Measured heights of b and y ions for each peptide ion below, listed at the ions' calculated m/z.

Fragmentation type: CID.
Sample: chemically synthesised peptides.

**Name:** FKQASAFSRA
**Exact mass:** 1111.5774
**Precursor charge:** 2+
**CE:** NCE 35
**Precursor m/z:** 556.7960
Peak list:
(276.171 : 33) b2
(333.188 : 5) y3
(404.229 : 20) b3
(475.266 : 11) b4
(480.257 : 11) y4
(483.262 : 14) y9++
(512.272 : 21) b9++
(551.294 : 9) y5
(633.336 : 6) b6
(638.326 : 23) y6
(709.363 : 45) y7
(780.404 : 5) b7
(837.421 : 100) y8
$$$$

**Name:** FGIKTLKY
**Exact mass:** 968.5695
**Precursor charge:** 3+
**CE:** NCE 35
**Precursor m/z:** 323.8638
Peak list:
(182.081 : 6) y1
(205.097 : 9) b2
(223.642 : 3) b4++
(262.658 : 9) y4++
(274.166 : 2) b5++
(310.176 : 5) y2
(318.181 : 100) b3
(383.247 : 18) y6++
(394.755 : 6) b7++
(411.758 : 97) y7++
(423.260 : 11) y3
(446.276 : 10) b4
(524.308 : 5) y4
$$$$

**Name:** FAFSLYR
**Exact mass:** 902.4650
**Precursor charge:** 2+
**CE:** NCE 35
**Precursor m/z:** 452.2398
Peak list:
(175.119 : 3) y1
(219.113 : 43) b2
(338.182 : 11) y2
(343.187 : 12) y5++
(366.181 : 11) b3
(378.706 : 1) y6++
(538.298 : 31) y4
(566.297 : 3) b5
(685.367 : 100) y5
(729.361 : 1) b6
(756.404 : 7) y6
$$$$

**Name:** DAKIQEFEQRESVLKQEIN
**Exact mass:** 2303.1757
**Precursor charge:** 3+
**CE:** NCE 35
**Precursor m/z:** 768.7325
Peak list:
(315.166 : 3) b3
(428.250 : 14) b4
(481.235 : 3) b8++
(503.246 : 3) y4
(556.309 : 4) b5
(608.338 : 3) y10++
(623.315 : 6) b10++
(631.341 : 8) y5
(672.367 : 10) y11++
(685.352 : 5) b6
(687.836 : 16) b11++
(731.352 : 100) b12++
(736.889 : 6) y12++
(744.425 : 13) y6
(780.886 : 14) b13++
(810.423 : 8) y13++
(832.420 : 2) b7
(837.428 : 42) b14++
(843.493 : 4) y7
(874.944 : 18) y14++
(901.476 : 14) b15++
(930.525 : 57) y8
(938.974 : 49) y15++
(961.463 : 6) b8
(965.505 : 9) b16++
(995.516 : 71) y16++
(1030.026 : 19) b17++
(1059.568 : 6) y9
(1086.568 : 29) b18++
(1089.521 : 1) b9
(1374.665 : 2) b11
$$$$

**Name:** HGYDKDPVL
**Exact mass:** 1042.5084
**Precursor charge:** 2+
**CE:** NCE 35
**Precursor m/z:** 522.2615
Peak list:
(195.088 : 5) b2
(328.223 : 9) y3
(358.151 : 3) b3
(407.180 : 6) b7++
(443.250 : 8) y4
(456.714 : 100) b8++
(473.178 : 5) b4
(571.345 : 2) y5
(601.273 : 5) b5
(686.372 : 3) y6
(716.300 : 14) b6
(849.435 : 6) y7
(906.457 : 9) y8
(912.421 : 1) b8
$$$$

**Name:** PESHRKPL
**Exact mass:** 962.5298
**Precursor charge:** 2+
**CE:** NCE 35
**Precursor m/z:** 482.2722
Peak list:
(226.100 : 3) b4++
(227.103 : 31) b2
(229.155 : 59) y2
(304.151 : 2) b5++
(314.135 : 10) b3
(325.708 : 4) y5++
(357.250 : 10) y3
(368.198 : 16) b6++
(369.224 : 100) y6++
(416.725 : 25) b7++
(433.746 : 33) y7++
(451.194 : 10) b4
(513.351 : 19) y4
(607.295 : 16) b5
(650.410 : 19) y5
(735.390 : 76) b6
(737.442 : 84) y6
(866.484 : 8) y7
$$$$

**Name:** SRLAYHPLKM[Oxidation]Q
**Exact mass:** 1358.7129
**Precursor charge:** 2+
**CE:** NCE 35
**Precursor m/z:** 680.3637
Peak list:
(244.140 : 4) b2
(294.112 : 16) y2
(364.696 : 3) b6++
(385.205 : 2) y6++
(413.222 : 3) b7++
(422.207 : 13) y3
(428.262 : 3) b4
(469.764 : 9) b8++
(533.811 : 35) b9++
(535.291 : 6) y4
(558.797 : 6) y9++
(591.325 : 24) b5
(607.329 : 51) b10++
(632.344 : 76) y5
(636.848 : 4) y10++
(728.384 : 100) b6
(769.403 : 9) y6
(825.437 : 5) b7
(932.466 : 3) y7
(938.521 : 23) b8
(1003.503 : 1) y8
(1066.616 : 33) b9
(1116.587 : 4) y9
(1213.651 : 5) b10
$$$$

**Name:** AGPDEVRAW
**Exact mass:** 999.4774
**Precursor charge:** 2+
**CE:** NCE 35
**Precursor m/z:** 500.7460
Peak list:
(205.097 : 6) y1
(276.134 : 2) y2
(341.146 : 3) b4
(398.701 : 3) b8++
(432.235 : 9) y3
(436.717 : 100) y7++
(465.227 : 11) y8++
(470.188 : 5) b5
(531.304 : 13) y4
(569.257 : 3) b6
(660.346 : 6) y5
(725.358 : 4) b7
(775.373 : 3) y6
(796.395 : 7) b8
(872.426 : 1) y7
$$$$

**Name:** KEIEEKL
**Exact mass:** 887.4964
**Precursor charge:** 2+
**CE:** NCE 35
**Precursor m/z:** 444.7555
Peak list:
(132.102 : 9) y1
(258.145 : 21) b2
(260.197 : 34) y2
(315.161 : 1) b5++
(371.229 : 68) b3
(379.208 : 25) b6++
(380.708 : 2) y6++
(389.239 : 57) y3
(500.271 : 70) b4
(518.282 : 19) y4
(629.314 : 79) b5
(631.366 : 68) y5
(757.409 : 59) b6
(760.409 : 100) y6
$$$$